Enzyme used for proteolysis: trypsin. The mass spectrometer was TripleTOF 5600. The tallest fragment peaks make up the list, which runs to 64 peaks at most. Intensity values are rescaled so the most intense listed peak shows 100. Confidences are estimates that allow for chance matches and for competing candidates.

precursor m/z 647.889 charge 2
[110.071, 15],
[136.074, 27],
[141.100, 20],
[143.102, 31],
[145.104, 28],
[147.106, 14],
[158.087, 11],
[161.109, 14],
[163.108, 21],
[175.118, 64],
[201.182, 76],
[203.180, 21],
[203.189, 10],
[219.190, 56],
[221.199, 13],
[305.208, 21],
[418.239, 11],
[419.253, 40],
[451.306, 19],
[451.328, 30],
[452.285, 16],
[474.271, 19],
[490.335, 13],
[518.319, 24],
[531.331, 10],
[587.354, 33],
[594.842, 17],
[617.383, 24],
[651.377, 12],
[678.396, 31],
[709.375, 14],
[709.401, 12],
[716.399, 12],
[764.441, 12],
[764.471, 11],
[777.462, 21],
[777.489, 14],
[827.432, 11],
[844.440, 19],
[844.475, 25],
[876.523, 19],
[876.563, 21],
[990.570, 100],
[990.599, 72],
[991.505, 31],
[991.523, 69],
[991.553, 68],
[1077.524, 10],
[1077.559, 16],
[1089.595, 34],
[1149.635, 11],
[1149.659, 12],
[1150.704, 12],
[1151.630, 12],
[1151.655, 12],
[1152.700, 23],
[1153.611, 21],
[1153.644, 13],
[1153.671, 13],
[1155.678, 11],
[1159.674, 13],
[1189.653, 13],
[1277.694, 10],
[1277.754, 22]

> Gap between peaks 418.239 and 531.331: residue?
The interval measures 113.092 and matches leucine or isoleucine (L/I), residue mass 113.084.

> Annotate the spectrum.
y1 (175.118); y4 (418.239); b1 (419.253); a2 (490.335); b2 (518.319); y5 (531.331); b3 (617.383); y6 (678.396); b4 (764.471); y7 (777.462); y8 (876.523)

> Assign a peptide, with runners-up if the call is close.
[+304.2054]-NVVFIVSGR
Est. probability: 99%

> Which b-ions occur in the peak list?
b1, b2, b3 and b4.

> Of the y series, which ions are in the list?
y1, y4, y5, y6, y7 and y8.

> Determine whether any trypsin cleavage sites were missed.
None were missed.